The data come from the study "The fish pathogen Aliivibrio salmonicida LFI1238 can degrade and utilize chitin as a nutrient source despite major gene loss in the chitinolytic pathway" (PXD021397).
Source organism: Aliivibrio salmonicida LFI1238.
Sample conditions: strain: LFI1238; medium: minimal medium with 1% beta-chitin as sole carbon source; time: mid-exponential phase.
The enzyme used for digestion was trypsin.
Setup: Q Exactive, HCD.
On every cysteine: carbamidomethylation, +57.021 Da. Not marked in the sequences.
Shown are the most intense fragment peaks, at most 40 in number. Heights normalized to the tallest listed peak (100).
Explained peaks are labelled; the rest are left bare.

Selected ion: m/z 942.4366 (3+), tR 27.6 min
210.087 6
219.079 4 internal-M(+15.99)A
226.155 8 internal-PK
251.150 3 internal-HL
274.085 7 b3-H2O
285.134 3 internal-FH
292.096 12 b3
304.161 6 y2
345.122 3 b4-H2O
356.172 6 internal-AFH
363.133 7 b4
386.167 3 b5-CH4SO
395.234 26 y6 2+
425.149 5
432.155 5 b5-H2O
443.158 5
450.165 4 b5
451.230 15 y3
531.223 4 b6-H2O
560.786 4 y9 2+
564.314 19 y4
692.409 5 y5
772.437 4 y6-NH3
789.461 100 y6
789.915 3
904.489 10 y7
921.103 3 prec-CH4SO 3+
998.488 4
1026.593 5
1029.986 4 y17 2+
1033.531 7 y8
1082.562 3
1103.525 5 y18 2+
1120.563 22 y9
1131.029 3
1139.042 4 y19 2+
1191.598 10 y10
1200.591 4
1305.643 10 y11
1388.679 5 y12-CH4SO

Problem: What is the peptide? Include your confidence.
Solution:
#1 GSM(+15.99)ASVAFHLNNQM(+15.99)NASEDPKLFER: 0.99

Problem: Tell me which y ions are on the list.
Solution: y2, y3, y4, y5, y6, y7, y8, y9, y10, y11, y17, y18 and y19.